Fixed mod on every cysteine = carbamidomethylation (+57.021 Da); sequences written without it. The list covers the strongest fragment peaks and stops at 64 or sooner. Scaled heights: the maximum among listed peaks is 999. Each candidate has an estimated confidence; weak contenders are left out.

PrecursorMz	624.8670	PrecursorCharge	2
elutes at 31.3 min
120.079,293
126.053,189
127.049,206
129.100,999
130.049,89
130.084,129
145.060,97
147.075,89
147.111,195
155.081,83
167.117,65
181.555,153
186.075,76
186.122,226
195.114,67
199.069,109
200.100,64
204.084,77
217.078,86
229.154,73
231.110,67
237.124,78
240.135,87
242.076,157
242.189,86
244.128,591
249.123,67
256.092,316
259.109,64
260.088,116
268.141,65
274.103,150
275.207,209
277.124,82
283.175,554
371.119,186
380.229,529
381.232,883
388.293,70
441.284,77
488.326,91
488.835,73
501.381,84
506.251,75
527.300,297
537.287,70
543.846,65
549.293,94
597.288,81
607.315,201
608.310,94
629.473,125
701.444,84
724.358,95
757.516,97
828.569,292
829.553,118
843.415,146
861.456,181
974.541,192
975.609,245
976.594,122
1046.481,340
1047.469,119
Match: GSEFAQKLLKK (almost certain, 99%)
Theoretical neutral mass: 1247.7238 Da; Error: -3.5 ppm; Intensity explained: 26%; Backbone bonds with an ion: 9 of 10; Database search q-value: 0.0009; Protein: Extracellular glycoprotein lacritin (LACRT, Q9GZZ8); Position in protein: 120-130; Species: Homo sapiens; Observed mass: 1247.719 Da
Explained peaks:
120.079  immonium F
127.049  b2-H2O
130.084  y1-NH3
145.060  b2
147.111  y1
256.092  b3-H2O
274.103  b3
275.207  y2
388.293  y3
441.284  internal AQKL
488.326  y8²⁺
501.381  y4
543.846  y9-H2O²⁺
629.473  y5
757.516  y6
828.569  y7
861.456  b8
974.541  b9

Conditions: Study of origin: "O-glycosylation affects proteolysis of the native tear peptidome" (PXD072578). The sample material stems from Homo sapiens. Recorded for this sample: material: tear fluid; extract: endogenous peptides (10 kDa filtrate). Enzyme: none (no digestion step). Fragmentation was carried out by HCD, with Orbitrap Eclipse as the instrument.